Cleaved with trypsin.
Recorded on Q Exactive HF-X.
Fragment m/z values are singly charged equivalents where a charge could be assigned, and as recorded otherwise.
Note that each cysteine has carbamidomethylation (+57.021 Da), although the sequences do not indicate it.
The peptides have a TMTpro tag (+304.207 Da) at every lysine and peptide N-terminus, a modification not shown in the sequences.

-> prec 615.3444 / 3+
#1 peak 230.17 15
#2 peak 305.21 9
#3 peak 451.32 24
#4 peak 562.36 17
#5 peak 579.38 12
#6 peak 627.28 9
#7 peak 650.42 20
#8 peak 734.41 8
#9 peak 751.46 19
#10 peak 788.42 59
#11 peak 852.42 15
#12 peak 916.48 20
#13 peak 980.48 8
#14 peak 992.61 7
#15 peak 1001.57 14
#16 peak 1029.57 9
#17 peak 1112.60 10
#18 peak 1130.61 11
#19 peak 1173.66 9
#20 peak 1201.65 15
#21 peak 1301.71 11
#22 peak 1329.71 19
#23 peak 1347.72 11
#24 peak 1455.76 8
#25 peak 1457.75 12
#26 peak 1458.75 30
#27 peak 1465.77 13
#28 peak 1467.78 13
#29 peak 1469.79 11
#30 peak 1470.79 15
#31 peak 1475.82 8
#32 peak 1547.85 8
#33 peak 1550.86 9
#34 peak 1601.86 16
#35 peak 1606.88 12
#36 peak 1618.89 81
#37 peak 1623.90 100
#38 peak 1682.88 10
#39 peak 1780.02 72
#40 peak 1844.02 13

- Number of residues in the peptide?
  10 residues in total.

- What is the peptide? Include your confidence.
  ERM(ox)DQITAQK
Probability correct: 0.99

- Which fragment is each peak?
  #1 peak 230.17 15 [?]
#2 peak 305.21 9 [tag ion]
#3 peak 451.32 24 [y1]
#4 peak 562.36 17 [a2]
#5 peak 579.38 12 [y2]
#6 peak 627.28 9 [?]
#7 peak 650.42 20 [y3]
#8 peak 734.41 8 [?]
#9 peak 751.46 19 [y4]
#10 peak 788.42 59 [b4-CH4SO]
#11 peak 852.42 15 [b4]
#12 peak 916.48 20 [b5-CH4SO]
#13 peak 980.48 8 [b5]
#14 peak 992.61 7 [y6]
#15 peak 1001.57 14 [?]
#16 peak 1029.57 9 [b6-CH4SO]
#17 peak 1112.60 10 [?]
#18 peak 1130.61 11 [b7-CH4SO]
#19 peak 1173.66 9 [?]
#20 peak 1201.65 15 [b8-CH4SO]
#21 peak 1301.71 11 [?]
#22 peak 1329.71 19 [b9-CH4SO]
#23 peak 1347.72 11 [?]
#24 peak 1455.76 8 [?]
#25 peak 1457.75 12 [?]
#26 peak 1458.75 30 [?]
#27 peak 1465.77 13 [?]
#28 peak 1467.78 13 [?]
#29 peak 1469.79 11 [?]
#30 peak 1470.79 15 [?]
#31 peak 1475.82 8 [?]
#32 peak 1547.85 8 [?]
#33 peak 1550.86 9 [?]
#34 peak 1601.86 16 [?]
#35 peak 1606.88 12 [?]
#36 peak 1618.89 81 [?]
#37 peak 1623.90 100 [?]
#38 peak 1682.88 10 [?]
#39 peak 1780.02 72 [?]
#40 peak 1844.02 13 [p]